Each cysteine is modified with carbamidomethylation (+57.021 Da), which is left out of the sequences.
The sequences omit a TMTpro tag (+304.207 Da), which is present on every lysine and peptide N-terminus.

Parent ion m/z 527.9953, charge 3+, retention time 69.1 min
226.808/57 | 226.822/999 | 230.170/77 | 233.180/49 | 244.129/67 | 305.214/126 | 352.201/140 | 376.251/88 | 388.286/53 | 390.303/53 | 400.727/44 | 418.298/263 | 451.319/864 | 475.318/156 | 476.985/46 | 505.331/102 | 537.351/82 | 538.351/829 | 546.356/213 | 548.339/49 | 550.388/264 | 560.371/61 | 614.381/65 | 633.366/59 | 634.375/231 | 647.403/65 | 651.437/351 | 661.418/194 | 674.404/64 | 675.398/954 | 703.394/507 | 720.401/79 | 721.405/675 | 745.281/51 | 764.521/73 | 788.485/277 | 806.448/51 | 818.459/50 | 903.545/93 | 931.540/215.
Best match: ISESPLLSK
ID confidence: 99%
Competing matches: none
Mods: only the fixed ones
Chemical formula: C59[13C]14H126N12[15N]4O21
Precursor mass error: +0.4 ppm
Matched intensity: 51%
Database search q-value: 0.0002
Source protein: Adventurous gliding motility protein X (aglX, Q6MRA9)
Order taken from the database: none
Identified fragments:
451.319 y1
538.351 y2
721.405 b4
703.394 b4-H2O
651.437 y3
418.298 b1
634.375 b3
931.540 b6
305.214 cleaved tag
505.331 b2
903.545 a6
764.521 y4
390.303 a1
818.459 b5

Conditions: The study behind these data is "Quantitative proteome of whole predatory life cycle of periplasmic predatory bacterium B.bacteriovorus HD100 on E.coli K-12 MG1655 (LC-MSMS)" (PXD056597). Organism(s): Bdellovibrio bacteriovorus HD100. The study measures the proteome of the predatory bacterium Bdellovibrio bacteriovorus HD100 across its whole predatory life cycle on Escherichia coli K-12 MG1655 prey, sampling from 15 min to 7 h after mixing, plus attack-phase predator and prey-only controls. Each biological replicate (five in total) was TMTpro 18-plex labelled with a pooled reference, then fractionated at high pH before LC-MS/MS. The sample: strain: HD100 and K-12 MG1655; material: cell pellet; genotype: wild type; medium: Ca/HEPES buffer. Proteins were cut into peptides with trypsin. Instrument | Orbitrap Fusion Lumos.